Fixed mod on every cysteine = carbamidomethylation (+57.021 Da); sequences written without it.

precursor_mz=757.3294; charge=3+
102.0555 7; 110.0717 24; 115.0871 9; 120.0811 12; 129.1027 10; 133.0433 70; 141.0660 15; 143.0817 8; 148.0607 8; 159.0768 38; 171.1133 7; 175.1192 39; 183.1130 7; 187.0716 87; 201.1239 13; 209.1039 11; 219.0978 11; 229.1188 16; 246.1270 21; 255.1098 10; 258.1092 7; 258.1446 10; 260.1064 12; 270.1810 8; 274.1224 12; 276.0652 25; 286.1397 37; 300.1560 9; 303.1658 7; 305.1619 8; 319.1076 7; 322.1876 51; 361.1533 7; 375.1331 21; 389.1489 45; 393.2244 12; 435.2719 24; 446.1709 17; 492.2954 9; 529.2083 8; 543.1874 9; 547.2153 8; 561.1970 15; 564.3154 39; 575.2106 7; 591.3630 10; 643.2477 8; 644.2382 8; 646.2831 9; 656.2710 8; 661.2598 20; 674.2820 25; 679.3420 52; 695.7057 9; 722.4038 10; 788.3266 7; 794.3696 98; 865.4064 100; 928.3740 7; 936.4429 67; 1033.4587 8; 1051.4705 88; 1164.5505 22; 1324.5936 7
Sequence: GEVCDINGTCLDAADDELFR, probability 99%
Explained intensity: 83%
Cleavages seen: 17 of 19
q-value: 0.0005
Termini: one end was not made by the enzyme
Annotated peaks: {"imm(E)": 102.06, "internal-AA-CO": 115.09, "imm(F)": 120.08, "imm(C(cam))": 133.04, "internal-AA": 143.08, "a2": 159.08, "y1": 175.12, "b2": 187.07, "internal-EV-CO": 201.12, "internal-EV": 229.12, "internal-CL-CO": 246.13, "internal-DAA": 258.11, "a3": 258.14, "internal-VC": 260.11, "internal-CL": 274.12, "internal-CD": 276.07, "b3": 286.14, "internal-LDA": 300.16, "y2-NH3": 305.16, "internal-GTC": 319.11, "y2": 322.19, "internal-VCD": 375.13, "internal-EVC": 389.15, "y3": 435.27, "b4": 446.17, "b5-H2O": 543.19, "b5": 561.20, "y4": 564.32, "a6": 646.28, "b6-H2O": 656.27, "b6": 674.28, "y5": 679.34, "b7": 788.33, "y6": 794.37, "y7": 865.41, "y8": 936.44, "y9-H2O": 1033.46, "y9": 1051.47, "y10": 1164.55, "y11": 1324.59}

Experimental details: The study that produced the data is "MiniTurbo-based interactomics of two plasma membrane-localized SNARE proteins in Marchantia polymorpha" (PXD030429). Sampled organism(s): Marchantia polymorpha. Streptavidin or Myc-Trap pulldown, on-bead trypsin digestion, stage-tip desalting; nanoLC C18 (EASY-nLC) coupled to Q Exactive (Plus), DDA Top10/Top15 HCD. Protein cleavage by trypsin. For these measurements the instrument was Q Exactive and fragmentation was done by HCD.